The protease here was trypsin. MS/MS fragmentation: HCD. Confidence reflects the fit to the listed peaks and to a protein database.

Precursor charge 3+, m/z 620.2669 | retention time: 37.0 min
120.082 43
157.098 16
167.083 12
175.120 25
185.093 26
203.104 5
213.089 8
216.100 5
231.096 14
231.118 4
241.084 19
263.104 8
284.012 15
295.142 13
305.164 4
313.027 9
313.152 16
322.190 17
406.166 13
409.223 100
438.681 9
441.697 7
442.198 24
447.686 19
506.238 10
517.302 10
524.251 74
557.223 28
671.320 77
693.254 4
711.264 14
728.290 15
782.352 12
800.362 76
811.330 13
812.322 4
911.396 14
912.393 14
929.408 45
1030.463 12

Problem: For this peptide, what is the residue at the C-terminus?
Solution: Arginine, R.

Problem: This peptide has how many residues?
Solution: The peptide is 16 residues long.

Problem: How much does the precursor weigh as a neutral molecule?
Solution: 1857.779 Da = 3 × (m/z − 1.00728).

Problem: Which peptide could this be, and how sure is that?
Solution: PSQEDGNTTEEFDSFR
Est. probability: 99%

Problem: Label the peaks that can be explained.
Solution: y1 (175.12), y2 (322.19), y3 (409.22), y4 (524.25), y5 (671.32), y6 (800.36), y7 (929.41), y8 (1030.46), b2 (185.09), b3 (313.15), b4 (442.20), b5 (557.22), b7 (728.29), y2-NH3 (305.16), y4-H2O (506.24), y6-H2O (782.35), y7-H2O (911.40), b2-H2O (167.08), b3-H2O (295.14), b7-NH3 (711.26), b8-H2O (811.33), a2 (157.10), int(TT) (203.10), int(SQ) (216.10), int(FD) (263.10), int(EEF) (406.17), imm F (120.08), y7-H2O iso1 (912.39)

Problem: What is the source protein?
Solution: Guided entry of tail-anchored proteins factor CAMLG (CAMLG, P49069), residues 174 to 189.